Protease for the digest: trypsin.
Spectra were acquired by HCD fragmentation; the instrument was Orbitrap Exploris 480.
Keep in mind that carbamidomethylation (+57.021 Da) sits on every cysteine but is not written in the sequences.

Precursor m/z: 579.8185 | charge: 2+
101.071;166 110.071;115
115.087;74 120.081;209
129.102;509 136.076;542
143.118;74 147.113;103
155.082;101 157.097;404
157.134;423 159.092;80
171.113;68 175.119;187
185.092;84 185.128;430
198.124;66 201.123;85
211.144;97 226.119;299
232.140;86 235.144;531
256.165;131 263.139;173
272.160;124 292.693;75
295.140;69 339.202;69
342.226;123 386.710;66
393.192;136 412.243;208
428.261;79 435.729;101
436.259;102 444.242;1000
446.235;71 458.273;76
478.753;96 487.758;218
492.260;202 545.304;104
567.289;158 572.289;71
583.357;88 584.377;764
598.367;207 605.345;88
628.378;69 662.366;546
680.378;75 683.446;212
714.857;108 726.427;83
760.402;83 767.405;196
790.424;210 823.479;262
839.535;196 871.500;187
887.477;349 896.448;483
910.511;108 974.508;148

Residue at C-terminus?
Arginine (R).

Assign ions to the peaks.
[(175.119, "y1"), (393.192, "y3"), (492.260, "y4"), (605.345, "y5"), (662.366, "y6"), (790.424, "y7"), (887.477, "y8"), (444.242, "y8^2"), (974.508, "y9"), (487.758, "y9^2"), (185.128, "b2"), (272.160, "b3"), (428.261, "y4-CH4SO"), (598.367, "y6-CH4SO"), (726.427, "y7-CH4SO"), (823.479, "y8-CH4SO"), (412.243, "y8-CH4SO^2"), (435.729, "y8-NH3^2"), (910.511, "y9-CH4SO"), (478.753, "y9-H2O^2"), (157.134, "a2"), (101.071, "Imm-Q")]

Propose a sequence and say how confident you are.
ALSPQGIVAM[Oxidation]R (0.99)

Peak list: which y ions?
y1, y3, y4, y5, y6, y7, y8 and y9.

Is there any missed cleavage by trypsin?
No.

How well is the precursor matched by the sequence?
Expected m/z 579.8186; deviation -0.2 ppm.